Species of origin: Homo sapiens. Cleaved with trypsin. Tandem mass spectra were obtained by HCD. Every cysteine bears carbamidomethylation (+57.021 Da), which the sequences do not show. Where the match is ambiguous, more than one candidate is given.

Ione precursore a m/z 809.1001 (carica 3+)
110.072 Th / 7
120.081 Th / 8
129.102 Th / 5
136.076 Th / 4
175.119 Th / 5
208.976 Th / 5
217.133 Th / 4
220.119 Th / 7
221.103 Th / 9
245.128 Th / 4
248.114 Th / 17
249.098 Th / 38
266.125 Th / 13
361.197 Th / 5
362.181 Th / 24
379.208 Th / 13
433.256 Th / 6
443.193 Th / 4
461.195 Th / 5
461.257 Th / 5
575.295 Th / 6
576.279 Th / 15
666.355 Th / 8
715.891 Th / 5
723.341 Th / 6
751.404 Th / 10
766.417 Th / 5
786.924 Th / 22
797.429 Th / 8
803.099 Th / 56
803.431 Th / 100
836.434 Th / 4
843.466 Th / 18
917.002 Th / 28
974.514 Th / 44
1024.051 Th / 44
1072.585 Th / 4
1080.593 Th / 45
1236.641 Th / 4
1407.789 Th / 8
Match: QHLVDFLAAVGGHFRMGTLLSR
Assignment confidence: 99%
Chemical formula: C109H173N33O28S
Explained intensity: 87%
Cleavages seen: 12 of 21
From protein: Tyrosine--tRNA ligase, mitochondrial (YARS2, Q9Y2Z4)
Location: 180-201
Measured neutral mass: 2424.278 Da
Peak identities: 110.072 immonium H | 120.081 immonium F | 175.119 y1+ | 248.114 b2-H2O+ | 249.098 b2-NH3+ | 266.125 b2+ | 361.197 b3-H2O+ | 362.181 b3-NH3+ | 379.208 b3+ | 575.295 b5-H2O+ | 576.279 b5-NH3+ | 666.355 y12++ | 715.891 y13++ | 723.341 b6-NH3+ | 751.404 y14++ | 766.417 y21+++ | 786.924 y15++ | 803.099 precursor-H2O+++ | 803.431 precursor-NH3+++ | 836.434 b7-NH3+ | 843.466 y16++ | 917.002 y17++ | 974.514 y18++ | 1024.051 y19++ | 1080.593 y9+